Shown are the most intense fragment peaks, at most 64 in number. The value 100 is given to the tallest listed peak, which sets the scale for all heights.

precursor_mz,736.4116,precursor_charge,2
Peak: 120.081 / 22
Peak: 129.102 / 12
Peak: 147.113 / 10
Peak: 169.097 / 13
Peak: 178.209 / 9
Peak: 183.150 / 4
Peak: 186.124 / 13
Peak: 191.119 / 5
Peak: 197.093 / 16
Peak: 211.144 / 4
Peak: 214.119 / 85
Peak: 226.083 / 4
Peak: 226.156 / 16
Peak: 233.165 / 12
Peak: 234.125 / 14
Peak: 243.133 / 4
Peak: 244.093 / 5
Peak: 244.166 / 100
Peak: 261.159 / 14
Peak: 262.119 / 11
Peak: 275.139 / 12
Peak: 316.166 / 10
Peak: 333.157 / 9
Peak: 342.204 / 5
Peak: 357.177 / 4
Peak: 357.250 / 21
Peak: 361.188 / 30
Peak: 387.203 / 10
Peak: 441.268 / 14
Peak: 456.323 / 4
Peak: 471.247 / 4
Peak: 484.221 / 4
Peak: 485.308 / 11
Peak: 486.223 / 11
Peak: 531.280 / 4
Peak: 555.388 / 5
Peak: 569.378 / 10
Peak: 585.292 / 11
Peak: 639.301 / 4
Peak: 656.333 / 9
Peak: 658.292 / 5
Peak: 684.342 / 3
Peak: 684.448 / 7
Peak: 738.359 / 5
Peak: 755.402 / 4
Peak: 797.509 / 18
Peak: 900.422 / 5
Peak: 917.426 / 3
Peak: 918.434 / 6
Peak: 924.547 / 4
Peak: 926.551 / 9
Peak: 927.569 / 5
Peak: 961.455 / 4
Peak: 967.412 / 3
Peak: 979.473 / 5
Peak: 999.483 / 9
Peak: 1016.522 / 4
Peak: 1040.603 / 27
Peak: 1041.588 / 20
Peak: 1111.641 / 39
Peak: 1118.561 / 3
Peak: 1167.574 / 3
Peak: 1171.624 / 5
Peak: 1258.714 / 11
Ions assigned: y1 = 147.113; y2 = 244.166; y3 = 357.250; y4 = 456.323; y5 = 555.388; y7 = 797.509; y8 = 926.551; y9 = 1040.603; y10 = 1111.641; y11 = 1258.714; b2 = 214.119; b3 = 361.188; y1-H2O = 129.102; y2-H2O = 226.156; b2-NH3 = 197.093; b6-NH3 = 658.292; b8-NH3 = 900.422; b9-NH3 = 999.483; a2 = 186.124; int IP-CO = 183.150; int IP = 211.144; int NE-H2O = 226.083; int NF-CO = 234.125; int EL = 243.133; int NE = 244.093; int NF = 262.119; int NFA = 333.157; int LEV = 342.204; int NEL = 357.177; int LEVV = 441.268; int ELEV = 471.247; int NELE = 486.223; imm(F) = 120.081
Peptide call: VNFANELEVVIPK (confident, 99%)
Modified residues: none | Elemental formula: C68H110N16O20 | Theoretical neutral mass: 1470.8082 Da | Precursor error: +0.3 ppm | Backbone bonds with an ion: 10 of 12 | Protein: Serine/threonine-protein kinase RIO3 (LOC113503675, A0A7E5WN18)

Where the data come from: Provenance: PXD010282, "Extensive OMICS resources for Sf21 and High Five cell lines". Species in the dataset: Spodoptera frugiperda and Trichoplusia ni. Proteogenomic resource study building genome assemblies and gene predictions for the insect cell lines Sf21 (Spodoptera frugiperda) and High Five (Trichoplusia ni). Deep proteomes of each cell line were acquired to validate predicted genes; there is no experimental treatment. Experimental condition: strain: High Five; material: cells; extract: tryptic peptides, high pH reversed-phase prefractionated; method: MaxQuant Andromeda peak list, HCD FTMS. The enzyme used for digestion was trypsin. Where isotope peaks gave a fragment's charge, it was converted to its singly charged m/z.